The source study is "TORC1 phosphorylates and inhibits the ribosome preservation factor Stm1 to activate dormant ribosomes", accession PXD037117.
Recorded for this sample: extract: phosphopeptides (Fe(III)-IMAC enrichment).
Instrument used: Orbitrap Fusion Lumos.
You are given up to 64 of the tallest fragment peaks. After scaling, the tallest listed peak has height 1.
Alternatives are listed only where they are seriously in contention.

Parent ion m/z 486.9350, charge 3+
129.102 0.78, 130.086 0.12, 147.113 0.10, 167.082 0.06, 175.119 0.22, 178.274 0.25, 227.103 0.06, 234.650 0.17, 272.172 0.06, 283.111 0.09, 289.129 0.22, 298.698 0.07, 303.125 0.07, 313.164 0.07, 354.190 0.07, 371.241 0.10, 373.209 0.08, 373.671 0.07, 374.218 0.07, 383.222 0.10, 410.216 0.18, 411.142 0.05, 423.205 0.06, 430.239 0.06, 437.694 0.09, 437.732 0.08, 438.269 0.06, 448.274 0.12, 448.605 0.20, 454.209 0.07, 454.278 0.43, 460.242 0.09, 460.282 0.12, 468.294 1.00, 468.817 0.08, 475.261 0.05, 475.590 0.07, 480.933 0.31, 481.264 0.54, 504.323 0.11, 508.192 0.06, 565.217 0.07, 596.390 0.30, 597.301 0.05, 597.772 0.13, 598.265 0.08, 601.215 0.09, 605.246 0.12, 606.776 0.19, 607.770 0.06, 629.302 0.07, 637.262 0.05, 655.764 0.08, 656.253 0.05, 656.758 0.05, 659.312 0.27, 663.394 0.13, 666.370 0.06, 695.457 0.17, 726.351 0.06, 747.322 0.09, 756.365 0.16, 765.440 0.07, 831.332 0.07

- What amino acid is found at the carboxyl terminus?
  R (arginine).

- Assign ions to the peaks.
  468.29 -> y(4); 481.26 -> prec-NH3(3+); 454.28 -> prec-H3PO4(3+); 480.93 -> prec-H2O(3+); 596.39 -> y(5); 175.12 -> y(1); 695.46 -> y(6); 234.65 -> y(4)(2+); 504.32 -> y(9)(2+); 371.24 -> y(3); 383.22 -> b(7)-H3PO4(2+); 747.32 -> b(6)-NH3; 354.19 -> b(3)-H3PO4; 373.67 -> b(6)-H2O(2+); 298.70 -> y(5)(2+); 765.44 -> b(7)-H3PO4; 666.37 -> b(6)-H3PO4; 508.19 -> RS(+79.97)PS internal; 423.21 -> b(7)-H2O(2+)

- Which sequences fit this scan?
  QRS(+79.97)PSKVKPPVR, fairly confident, 95%

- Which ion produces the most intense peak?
  The annotation at m/z 468.294 is y(4), which stands for the last 4 residues (PPVR), charge 1+.

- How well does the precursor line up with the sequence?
  The expected m/z is 486.9362, making the error -2.5 ppm.

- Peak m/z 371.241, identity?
  That peak, m/z 371.241, is y(3): the last 3 residues (PVR), charge 1+.